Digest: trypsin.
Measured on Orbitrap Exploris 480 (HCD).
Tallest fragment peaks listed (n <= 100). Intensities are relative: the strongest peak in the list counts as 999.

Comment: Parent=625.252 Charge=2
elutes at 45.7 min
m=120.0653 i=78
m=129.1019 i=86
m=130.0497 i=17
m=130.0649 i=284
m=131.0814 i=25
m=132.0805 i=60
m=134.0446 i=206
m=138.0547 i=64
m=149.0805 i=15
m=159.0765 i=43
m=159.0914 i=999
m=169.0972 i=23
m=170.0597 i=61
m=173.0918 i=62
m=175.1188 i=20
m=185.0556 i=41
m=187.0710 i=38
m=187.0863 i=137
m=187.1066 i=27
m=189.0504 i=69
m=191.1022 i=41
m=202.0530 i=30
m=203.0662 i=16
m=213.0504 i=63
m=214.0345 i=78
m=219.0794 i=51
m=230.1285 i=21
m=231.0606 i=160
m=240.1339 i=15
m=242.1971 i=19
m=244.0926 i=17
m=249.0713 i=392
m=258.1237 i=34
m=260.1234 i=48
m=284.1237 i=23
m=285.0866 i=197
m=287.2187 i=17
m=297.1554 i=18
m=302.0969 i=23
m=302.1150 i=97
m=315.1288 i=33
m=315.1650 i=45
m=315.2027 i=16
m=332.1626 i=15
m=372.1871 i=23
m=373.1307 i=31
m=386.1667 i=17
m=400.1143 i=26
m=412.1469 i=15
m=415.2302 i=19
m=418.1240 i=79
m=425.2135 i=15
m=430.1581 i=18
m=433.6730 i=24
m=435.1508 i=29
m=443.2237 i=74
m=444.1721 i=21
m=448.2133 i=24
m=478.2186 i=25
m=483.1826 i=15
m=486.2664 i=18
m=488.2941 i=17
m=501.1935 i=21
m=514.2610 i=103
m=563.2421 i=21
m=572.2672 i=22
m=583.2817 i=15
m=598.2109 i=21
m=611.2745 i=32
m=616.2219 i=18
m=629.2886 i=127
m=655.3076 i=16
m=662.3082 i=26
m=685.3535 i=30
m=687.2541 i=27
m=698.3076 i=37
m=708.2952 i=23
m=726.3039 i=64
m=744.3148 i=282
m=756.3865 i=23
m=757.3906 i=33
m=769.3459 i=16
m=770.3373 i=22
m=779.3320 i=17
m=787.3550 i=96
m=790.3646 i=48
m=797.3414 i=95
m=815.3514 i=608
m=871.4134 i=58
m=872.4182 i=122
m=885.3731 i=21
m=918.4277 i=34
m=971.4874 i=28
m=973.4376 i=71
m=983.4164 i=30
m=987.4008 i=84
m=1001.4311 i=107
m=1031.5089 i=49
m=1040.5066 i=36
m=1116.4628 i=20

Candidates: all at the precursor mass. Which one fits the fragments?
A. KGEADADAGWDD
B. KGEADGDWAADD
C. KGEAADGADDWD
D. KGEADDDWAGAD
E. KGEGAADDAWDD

Select E (KGEGAADDAWDD). Matches (b and y ions) = 8 for A, 5 for B, 7 for C, 3 for D and 12 for E.

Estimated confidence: high, 99%
Peaks accounted for:
134.0446	y1
159.0765	GE-CO internal
159.0914	imm. W
169.0972	b2-NH3
187.0710	GE internal
230.1285	AW-CO internal
231.0606	y2-H2O
244.0926	GEG internal
249.0713	y2
258.1237	AW internal
297.1554	b3-H2O
302.0969	ADD internal
302.1150	WD internal
315.1288	GEGA internal
315.1650	b3
372.1871	b4
415.2302	a5
425.2135	b5-H2O
435.1508	y3
443.2237	b5
486.2664	a6
514.2610	b6
611.2745	b7-H2O
629.2886	b7
726.3039	b8-H2O
744.3148	b8
787.3550	a9
797.3414	b9-H2O
815.3514	b9
973.4376	a10
983.4164	b10-H2O
1001.4311	b10
1116.4628	b11
Probably co-isolated: AM(+15.99)LQQVDEGSR/2 at m/z 625.29, with y1 175.1188, b2 219.0794, b3 332.1626, y4 448.2133, y5 563.2421, y6 662.3082, y7 790.3646, y8 918.4277, y9 1031.5089